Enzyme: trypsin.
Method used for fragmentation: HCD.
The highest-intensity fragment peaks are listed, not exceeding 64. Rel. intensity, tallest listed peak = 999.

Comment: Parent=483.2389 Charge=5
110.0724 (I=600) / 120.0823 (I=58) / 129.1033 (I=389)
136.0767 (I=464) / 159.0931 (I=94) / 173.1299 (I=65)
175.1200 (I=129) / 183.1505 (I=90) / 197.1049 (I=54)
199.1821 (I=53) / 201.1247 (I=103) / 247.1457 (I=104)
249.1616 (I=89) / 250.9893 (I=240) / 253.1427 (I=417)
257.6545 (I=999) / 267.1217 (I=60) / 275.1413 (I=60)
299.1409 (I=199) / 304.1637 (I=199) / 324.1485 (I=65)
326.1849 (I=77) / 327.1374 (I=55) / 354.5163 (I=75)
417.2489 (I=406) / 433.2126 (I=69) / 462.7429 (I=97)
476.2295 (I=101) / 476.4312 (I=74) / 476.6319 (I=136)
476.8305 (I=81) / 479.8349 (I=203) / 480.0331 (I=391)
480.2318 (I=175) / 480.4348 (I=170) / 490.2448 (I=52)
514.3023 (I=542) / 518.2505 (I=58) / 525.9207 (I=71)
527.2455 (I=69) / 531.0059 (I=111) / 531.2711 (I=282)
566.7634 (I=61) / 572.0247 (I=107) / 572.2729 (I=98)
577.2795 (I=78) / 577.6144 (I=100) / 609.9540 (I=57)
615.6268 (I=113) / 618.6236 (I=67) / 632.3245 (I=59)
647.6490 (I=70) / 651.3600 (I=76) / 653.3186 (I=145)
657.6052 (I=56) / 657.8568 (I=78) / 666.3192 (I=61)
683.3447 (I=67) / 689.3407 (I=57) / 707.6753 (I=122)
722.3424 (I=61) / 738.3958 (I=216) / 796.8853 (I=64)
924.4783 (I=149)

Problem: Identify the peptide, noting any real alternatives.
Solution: KYYIDHNTNTTHWSHPLER
Probability correct: 0.99
Also possible: none

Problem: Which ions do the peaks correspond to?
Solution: H immonium at 110.0724, Y immonium at 136.0767, W immonium at 159.0931, y1 at 175.1200, y4²⁺ at 257.6545, b2-NH3 at 275.1413, int. YY-CO at 299.1409, y2 at 304.1637, int. HW at 324.1485, y5²⁺ at 326.1849, int. YY at 327.1374, y8³⁺ at 354.5163, y3 at 417.2489, y7²⁺ at 462.7429, p-NH3⁵⁺ at 479.8349, p-NH3⁵⁺ isotope at 480.0331, p-NH3⁵⁺ 2nd isotope at 480.2318, p-NH3⁵⁺ 3rd isotope at 480.4348, y4 at 514.3023, b8²⁺ at 518.2505, y8²⁺ at 531.2711, b9-NH3²⁺ at 566.7634, y14³⁺ at 577.2795, y14³⁺ isotope at 577.6144, y15³⁺ at 615.6268, y10²⁺ at 632.3245, y5 at 651.3600, y16³⁺ at 653.3186, b5-NH3 at 666.3192, b5 at 683.3447, y11²⁺ at 689.3407, y17³⁺ at 707.6753, y6 at 738.3958, y13²⁺ at 796.8853, y7 at 924.4783

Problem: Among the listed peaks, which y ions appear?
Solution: y1, y2, y3, y4, y5, y6, y7, y8, y10, y11, y13, y14, y15, y16 and y17.

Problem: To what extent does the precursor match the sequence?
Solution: The theoretical value, m/z 483.2354, yields a relative error of +7.2 ppm.